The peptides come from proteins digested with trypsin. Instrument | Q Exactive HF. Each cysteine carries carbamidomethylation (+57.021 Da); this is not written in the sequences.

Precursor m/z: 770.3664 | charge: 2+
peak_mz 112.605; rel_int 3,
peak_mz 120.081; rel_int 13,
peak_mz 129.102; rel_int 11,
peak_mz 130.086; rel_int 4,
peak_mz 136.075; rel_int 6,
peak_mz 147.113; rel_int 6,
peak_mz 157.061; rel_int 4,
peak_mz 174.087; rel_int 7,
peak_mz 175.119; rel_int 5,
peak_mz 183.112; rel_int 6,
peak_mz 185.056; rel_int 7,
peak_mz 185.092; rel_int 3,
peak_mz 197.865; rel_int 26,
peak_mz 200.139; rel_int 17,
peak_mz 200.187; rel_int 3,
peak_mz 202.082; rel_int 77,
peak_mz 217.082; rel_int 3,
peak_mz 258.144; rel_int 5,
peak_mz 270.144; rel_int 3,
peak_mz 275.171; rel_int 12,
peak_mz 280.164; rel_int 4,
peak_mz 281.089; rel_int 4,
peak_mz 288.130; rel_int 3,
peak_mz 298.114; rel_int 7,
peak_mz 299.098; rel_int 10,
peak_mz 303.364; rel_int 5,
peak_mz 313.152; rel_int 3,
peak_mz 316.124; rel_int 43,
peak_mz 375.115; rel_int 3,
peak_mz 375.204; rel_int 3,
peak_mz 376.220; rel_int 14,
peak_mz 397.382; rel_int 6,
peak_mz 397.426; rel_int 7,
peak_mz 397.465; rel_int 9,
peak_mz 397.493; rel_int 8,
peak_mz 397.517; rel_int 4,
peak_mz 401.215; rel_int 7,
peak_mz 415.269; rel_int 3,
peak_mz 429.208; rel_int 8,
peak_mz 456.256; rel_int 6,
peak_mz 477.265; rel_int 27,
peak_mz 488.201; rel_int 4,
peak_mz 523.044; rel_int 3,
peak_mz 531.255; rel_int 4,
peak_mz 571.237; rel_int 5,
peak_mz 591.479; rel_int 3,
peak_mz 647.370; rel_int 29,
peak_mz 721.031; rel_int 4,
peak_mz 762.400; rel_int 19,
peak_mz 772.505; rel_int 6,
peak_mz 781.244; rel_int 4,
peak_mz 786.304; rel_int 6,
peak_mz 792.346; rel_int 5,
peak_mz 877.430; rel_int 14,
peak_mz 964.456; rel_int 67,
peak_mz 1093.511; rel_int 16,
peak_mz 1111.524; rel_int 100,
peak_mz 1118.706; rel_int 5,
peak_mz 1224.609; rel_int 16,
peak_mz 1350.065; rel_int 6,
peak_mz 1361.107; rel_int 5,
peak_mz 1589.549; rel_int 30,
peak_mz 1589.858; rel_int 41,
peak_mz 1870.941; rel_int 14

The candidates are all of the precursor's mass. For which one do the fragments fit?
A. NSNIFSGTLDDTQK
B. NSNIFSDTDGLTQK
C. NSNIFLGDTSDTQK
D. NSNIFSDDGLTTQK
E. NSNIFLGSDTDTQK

Candidate D: NSNIFSDDGLTTQK. How many b and y ions match? 10 for A, 11 for B, 9 for C, 13 for D and 9 for E.

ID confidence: secure, 99%
Fragment matches: y1 (147.11); y2 (275.17); y3 (376.22); y4 (477.27); y6 (647.37); y7 (762.40); y8 (877.43); y9 (964.46); y10 (1111.52); y11 (1224.61); b2 (202.08); b3 (316.12); b4 (429.21); y1-18 (129.10); y1-17 (130.09); y2-17 (258.14); y10-18 (1093.51); b2-17 (185.06); b3-18 (298.11); b3-17 (299.10); a2 (174.09); a3 (288.13); a4 (401.22); SDDG internal (375.12); NIF internal (375.20); immonium F (120.08)